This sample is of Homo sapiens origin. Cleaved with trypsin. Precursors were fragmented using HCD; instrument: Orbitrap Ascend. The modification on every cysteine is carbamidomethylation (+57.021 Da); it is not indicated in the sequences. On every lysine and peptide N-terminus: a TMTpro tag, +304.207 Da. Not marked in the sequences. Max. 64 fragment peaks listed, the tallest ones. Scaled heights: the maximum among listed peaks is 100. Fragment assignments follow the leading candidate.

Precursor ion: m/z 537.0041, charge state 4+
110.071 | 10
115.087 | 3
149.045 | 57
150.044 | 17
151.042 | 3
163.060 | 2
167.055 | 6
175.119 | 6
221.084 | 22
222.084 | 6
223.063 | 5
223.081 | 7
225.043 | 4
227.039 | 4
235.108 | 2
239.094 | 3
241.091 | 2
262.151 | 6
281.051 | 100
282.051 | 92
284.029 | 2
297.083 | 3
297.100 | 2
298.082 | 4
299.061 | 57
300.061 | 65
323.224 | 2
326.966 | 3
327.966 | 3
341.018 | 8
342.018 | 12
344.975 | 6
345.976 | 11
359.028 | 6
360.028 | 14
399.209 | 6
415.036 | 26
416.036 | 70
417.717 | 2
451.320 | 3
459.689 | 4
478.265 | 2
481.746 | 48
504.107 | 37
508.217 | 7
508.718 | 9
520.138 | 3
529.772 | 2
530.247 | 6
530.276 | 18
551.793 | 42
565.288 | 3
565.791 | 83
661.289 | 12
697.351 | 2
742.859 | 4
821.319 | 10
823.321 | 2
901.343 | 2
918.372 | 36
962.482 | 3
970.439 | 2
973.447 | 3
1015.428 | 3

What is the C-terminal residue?
Arginine, R.

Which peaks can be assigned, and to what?
y1 at 175.119, y2 at 262.151, y3 at 399.209, y4 at 530.247, y5 at 661.289, y6 at 821.319, y7 at 918.372, y7++ at 459.689, y8 at 1015.428, y8++ at 508.217, b4++ at 417.717, b6 at 962.482, b6++ at 481.746, b7++ at 530.276, b8++ at 565.791, b11++ at 742.859, y7-NH3 at 901.343, imm. H at 110.071, y8++ M+1 at 508.718

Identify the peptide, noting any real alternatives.
ERDEAGPAPPCMMHSR
Certainty: very high

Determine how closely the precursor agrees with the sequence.
The error is -0.6 ppm, given a calculated m/z of 537.0044.

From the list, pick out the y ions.
y1, y2, y3, y4, y5, y6, y7 and y8.